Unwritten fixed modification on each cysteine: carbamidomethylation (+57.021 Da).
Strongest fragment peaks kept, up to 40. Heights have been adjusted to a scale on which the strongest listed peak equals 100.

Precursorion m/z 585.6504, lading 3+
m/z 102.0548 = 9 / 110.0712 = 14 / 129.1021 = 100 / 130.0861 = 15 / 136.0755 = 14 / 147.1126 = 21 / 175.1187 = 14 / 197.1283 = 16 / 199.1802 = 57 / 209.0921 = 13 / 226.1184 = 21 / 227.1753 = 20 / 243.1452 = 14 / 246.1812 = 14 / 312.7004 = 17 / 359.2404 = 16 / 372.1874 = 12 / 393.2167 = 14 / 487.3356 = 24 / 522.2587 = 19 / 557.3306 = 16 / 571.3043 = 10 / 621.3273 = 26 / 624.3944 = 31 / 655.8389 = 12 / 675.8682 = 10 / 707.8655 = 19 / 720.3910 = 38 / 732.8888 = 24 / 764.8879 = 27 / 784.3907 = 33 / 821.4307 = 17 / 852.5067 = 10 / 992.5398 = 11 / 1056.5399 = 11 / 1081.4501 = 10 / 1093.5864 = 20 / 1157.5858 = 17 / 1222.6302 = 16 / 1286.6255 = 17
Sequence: ILNKETGSKYVEM[+15.9949]VK
How sure: 0.99
PTMs: oxidation on M13; Share of listed intensity explained: 75%; Order not shown by the fragments: G7-K9
Assignments: 102.0548 imm. E, 129.1021 y1-H2O, 130.0861 y1-NH3, 136.0755 imm. Y, 147.1126 y1, 199.1802 a2, 227.1753 b2, 243.1452 internal NK, 246.1812 y2, 372.1874 internal NKE, 393.2167 y3, 522.2587 y4, 557.3306 y5-CH4SO, 621.3273 y5, 675.8682 y12-CH4SO++, 707.8655 y12++, 720.3910 y6-CH4SO, 732.8888 y13-CH4SO++, 764.8879 y13++, 784.3907 y6, 821.4307 y14++, 992.5398 y9-CH4SO, 1056.5399 y9, 1093.5864 y10-CH4SO, 1157.5858 y10, 1222.6302 y11-CH4SO, 1286.6255 y11

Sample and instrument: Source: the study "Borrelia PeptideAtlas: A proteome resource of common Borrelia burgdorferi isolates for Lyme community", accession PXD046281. Species of origin: Borreliella burgdorferi. Sample details: run type: fraction series; strain: B31-5A4; extract: total proteome, high pH reversed-phase fractionation; fraction: fraction 9.